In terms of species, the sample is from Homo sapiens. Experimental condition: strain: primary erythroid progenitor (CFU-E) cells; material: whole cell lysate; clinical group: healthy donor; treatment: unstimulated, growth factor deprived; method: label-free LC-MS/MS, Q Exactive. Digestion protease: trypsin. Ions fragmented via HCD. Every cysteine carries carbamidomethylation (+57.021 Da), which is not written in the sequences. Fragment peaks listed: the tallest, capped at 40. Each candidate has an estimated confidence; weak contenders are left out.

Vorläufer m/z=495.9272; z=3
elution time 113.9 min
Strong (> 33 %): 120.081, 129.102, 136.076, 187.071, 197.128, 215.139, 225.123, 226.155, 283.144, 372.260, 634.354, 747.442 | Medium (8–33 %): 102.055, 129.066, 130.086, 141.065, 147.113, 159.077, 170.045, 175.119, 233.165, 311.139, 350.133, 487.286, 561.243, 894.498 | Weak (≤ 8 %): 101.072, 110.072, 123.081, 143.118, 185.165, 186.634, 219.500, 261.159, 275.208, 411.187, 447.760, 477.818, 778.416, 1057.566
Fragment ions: 136.076 (immonium Y), 372.260 (y(3)), 120.081 (immonium F), 187.071 (GE internal), 129.102 (y(1)-H2O), 226.155 (PK internal), 215.139 (a(2)), 747.442 (y(6)), 283.144 (YF-CO internal), 634.354 (y(5)), 225.123 (b(2)-H2O), 102.055 (a(1)), 350.133 (GEY internal), 894.498 (y(7)), 159.077 (GE-CO internal), 233.165 (FL-CO internal), 147.113 (y(1)), 311.139 (YF internal), 130.086 (y(1)-NH3), 487.286 (y(4)), 1057.566 (y(8)), 411.187 (b(4)-H2O), 261.159 (FL internal), 275.208 (y(2)), 447.760 (y(7) 2+), 186.634 (y(3) 2+)
Interpretation: ELGEYFLFDPKK, probability 0.99
Theoretical neutral mass: 1484.7551 Da; Protein match: Protein diaphanous homolog 1 (DIAPH1, O60610); Position in protein: 1117-1128; Residues whose order the peaks leave open: E1-E4